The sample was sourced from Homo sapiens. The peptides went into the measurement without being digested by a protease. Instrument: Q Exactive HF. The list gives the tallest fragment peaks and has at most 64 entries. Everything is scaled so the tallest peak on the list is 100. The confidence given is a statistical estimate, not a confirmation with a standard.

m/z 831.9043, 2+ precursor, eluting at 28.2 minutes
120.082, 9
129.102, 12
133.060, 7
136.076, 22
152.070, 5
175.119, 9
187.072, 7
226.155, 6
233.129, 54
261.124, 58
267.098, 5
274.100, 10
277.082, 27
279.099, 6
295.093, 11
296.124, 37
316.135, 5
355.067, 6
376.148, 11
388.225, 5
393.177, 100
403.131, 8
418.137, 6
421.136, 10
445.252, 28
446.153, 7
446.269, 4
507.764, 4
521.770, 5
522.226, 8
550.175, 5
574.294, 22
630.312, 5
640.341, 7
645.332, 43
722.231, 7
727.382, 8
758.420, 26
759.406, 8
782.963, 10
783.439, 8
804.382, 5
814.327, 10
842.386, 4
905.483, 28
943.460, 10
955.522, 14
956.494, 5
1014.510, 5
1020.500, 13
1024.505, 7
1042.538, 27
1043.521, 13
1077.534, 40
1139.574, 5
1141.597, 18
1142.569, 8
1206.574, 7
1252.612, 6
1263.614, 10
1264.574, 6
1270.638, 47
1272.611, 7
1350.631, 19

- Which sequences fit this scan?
  MPSPKVSDTVVEPYN, 99%

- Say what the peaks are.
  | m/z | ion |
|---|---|
| 133.060 | y1 |
| 296.124 | y2 |
| 393.177 | y3 |
| 522.226 | y4 |
| 316.135 | b3 |
| 640.341 | b6 |
| 727.382 | b7 |
| 842.386 | b8 |
| 943.460 | b9 |
| 1042.538 | b10 |
| 521.770 | b10²⁺ |
| 1141.597 | b11 |
| 1270.638 | b12 |
| 279.099 | y2-NH3 |
| 376.148 | y3-NH3 |
| 804.382 | y7-NH3 |
| 1024.505 | b10-H2O |
| 1252.612 | b12-H2O |
| 1350.631 | b13-NH3 |
| 136.076 | Imm-Y |

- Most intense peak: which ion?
  Ion y3 is the peak at m/z 393.177: the last 3 residues (PYN), charge 1+.